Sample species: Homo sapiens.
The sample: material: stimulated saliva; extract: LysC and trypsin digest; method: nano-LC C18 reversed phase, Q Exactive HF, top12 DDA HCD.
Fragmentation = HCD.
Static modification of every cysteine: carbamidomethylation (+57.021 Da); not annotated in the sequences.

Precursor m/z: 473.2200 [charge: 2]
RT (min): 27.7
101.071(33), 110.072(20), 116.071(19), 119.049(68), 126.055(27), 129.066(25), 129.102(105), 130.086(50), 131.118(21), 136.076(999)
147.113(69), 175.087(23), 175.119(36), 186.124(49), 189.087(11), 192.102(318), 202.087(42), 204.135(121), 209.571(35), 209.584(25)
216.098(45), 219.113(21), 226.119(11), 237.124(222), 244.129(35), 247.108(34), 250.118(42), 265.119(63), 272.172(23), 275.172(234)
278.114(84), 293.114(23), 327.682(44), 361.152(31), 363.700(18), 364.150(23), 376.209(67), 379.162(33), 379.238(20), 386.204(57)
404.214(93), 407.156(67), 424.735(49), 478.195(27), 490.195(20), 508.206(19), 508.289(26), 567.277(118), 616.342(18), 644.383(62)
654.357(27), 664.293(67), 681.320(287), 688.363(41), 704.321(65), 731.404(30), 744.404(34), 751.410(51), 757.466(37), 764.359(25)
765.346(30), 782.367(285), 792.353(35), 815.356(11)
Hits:
  YTNYEAGK: 99%
Modified residues: none
Formula: C42H60N10O15
Theoretical neutral mass: 944.4240 Da
Bond coverage: 7 of 7
Protein match: Glutathione S-transferase P (GSTP1, P09211)
Neutral mass: 944.425 Da
Order not shown by the fragments: none
Fragment annotation:
147.113 y1
204.135 y2
275.172 y3
404.214 y4
567.277 y5
681.320 y6
782.367 y7
265.119 b2
379.162 b3
129.102 y1-H2O
130.086 y1-NH3
186.124 y2-H2O
386.204 y4-H2O
664.293 y6-NH3
764.359 y7-H2O
765.346 y7-NH3
247.108 b2-H2O
361.152 b3-H2O
237.124 a2
101.071 int. AG-CO
129.066 int. AG
216.098 int. TN
250.118 int. NY-CO
278.114 int. NY
293.114 int. YE
364.150 int. YEA
407.156 int. NYE
478.195 int. NYEA
508.206 int. TNYE
136.076 imm. Y